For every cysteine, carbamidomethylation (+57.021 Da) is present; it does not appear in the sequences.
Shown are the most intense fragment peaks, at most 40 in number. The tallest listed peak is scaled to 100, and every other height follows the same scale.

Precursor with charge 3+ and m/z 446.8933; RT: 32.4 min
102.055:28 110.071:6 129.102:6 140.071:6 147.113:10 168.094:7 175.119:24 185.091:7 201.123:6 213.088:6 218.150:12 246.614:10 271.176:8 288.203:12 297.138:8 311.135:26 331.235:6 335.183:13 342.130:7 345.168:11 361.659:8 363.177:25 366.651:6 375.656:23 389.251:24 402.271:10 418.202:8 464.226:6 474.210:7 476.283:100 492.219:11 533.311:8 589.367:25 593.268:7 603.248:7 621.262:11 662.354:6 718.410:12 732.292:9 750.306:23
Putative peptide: KN[Ammonia-loss]HEEEISTLR
How sure: 0.65
Competing matches: something else, 0.35
Precursor neutral mass: 1337.658 Da
Marked peaks:
- imm. E, 102.055
- imm. H, 110.071
- y1, 175.119
- int IS, 201.123
- b4++, 246.614
- y2-NH3, 271.176
- y2, 288.203
- b5++, 311.135
- a3, 335.183
- b3-H2O, 345.168
- b3, 363.177
- b6-H2O++, 366.651
- b6++, 375.656
- y3, 389.251
- a4, 464.226
- b4-H2O, 474.210
- y4, 476.283
- b4, 492.219
- y5, 589.367
- a5, 593.268
- b5-H2O, 603.248
- b5, 621.262
- y6, 718.410
- b6-H2O, 732.292
- b6, 750.306

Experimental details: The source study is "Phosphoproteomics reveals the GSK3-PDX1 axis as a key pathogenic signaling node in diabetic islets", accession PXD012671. Organisms in this study: Homo sapiens and Mus musculus. The digesting enzyme was trypsin. Mass spectrometer Q Exactive, fragmentation HCD.